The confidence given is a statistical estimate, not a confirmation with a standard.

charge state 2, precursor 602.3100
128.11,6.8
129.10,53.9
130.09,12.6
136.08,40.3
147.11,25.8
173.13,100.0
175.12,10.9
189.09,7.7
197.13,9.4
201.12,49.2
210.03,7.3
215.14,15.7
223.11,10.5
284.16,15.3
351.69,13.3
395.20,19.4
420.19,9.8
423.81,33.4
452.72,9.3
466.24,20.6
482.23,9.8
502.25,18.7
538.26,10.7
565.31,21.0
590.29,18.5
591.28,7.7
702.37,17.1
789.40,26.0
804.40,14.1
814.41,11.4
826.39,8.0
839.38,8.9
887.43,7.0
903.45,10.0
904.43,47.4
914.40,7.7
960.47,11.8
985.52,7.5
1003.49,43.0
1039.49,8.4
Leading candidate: SIVDSHVQYR (prob. 99%)
Mods: none
Theoretical neutral mass: 1202.6044 Da
Mass error: +0.9 ppm
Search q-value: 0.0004
Residues whose order the peaks leave open: S1-I2, Q8-Y9
Annotated peaks: 136.08 = Imm-Y, 173.13 = a2+, 175.12 = y1+, 201.12 = b2+, 351.69 = y5++, 395.20 = y6++, 452.72 = y7++, 466.24 = y3+, 502.25 = b5+, 565.31 = y4+, 702.37 = y5+, 789.40 = y6+, 904.43 = y7+, 1003.49 = y8+

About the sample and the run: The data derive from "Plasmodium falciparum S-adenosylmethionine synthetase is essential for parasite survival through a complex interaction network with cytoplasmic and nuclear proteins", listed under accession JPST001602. Sample details: organism: Plasmodium falciparum; strain: NF54; extract: streptavidin pull-down of biotinylated proteins; method: nanoLC-MS/MS Orbitrap Exploris 480 DDA positive mode. Protease used: trypsin. Fragmented by HCD.